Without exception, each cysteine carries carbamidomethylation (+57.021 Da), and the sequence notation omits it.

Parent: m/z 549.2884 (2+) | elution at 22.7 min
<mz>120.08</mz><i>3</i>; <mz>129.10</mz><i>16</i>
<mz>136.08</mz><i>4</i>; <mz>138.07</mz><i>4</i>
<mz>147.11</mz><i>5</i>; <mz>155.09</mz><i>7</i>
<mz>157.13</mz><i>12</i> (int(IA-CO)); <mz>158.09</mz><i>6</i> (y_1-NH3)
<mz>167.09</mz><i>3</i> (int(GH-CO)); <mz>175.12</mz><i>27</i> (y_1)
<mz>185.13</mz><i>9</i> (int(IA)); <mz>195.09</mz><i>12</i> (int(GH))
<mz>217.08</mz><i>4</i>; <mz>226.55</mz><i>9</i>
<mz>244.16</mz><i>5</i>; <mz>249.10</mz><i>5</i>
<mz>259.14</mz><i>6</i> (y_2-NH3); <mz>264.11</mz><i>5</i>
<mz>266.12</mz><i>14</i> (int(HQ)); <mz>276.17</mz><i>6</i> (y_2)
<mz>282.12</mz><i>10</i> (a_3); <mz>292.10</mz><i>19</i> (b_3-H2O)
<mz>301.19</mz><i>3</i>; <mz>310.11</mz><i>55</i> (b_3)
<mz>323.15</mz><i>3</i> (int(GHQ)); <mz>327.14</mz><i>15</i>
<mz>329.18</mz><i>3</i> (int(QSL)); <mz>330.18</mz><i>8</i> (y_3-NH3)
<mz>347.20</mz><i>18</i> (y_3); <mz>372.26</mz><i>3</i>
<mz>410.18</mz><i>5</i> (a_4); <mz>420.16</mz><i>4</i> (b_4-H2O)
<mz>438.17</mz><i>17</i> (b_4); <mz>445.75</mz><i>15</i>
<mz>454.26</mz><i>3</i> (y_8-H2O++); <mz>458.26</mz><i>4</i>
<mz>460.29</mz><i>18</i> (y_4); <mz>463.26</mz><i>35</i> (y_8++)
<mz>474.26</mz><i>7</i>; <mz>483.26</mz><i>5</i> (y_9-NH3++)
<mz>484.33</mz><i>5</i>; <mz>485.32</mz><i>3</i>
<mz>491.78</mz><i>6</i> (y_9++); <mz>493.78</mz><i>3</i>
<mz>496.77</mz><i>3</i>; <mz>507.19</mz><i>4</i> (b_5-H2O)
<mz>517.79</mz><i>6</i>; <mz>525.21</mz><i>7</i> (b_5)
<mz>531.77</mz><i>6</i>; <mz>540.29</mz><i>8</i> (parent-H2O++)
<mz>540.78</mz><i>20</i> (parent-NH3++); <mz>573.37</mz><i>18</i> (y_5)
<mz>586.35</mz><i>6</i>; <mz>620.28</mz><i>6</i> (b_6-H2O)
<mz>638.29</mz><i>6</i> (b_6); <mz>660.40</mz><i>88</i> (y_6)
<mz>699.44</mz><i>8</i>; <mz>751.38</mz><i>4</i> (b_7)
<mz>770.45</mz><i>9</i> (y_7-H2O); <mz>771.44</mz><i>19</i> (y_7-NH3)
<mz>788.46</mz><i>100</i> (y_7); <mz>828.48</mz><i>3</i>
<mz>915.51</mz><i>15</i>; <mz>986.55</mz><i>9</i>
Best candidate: DGHQSLIATR, 0.99
Elemental formula: C45H76N16O16; Monoisotopic mass: 1096.5625 Da; Mass error: -0.2 ppm; Bonds covered: 9 of 9; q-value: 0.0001; Species: Fervidobacterium pennivorans; Precursor neutral mass: 1096.562 Da; Order not fixed by the main ion series: none

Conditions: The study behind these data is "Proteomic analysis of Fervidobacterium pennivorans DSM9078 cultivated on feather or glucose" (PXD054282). Taxon: Fervidobacterium pennivorans DSM 9078. Sample conditions: strain: DSM 9078; genome: CP003260. Protease used: trypsin. Data were collected on Orbitrap Exploris 480.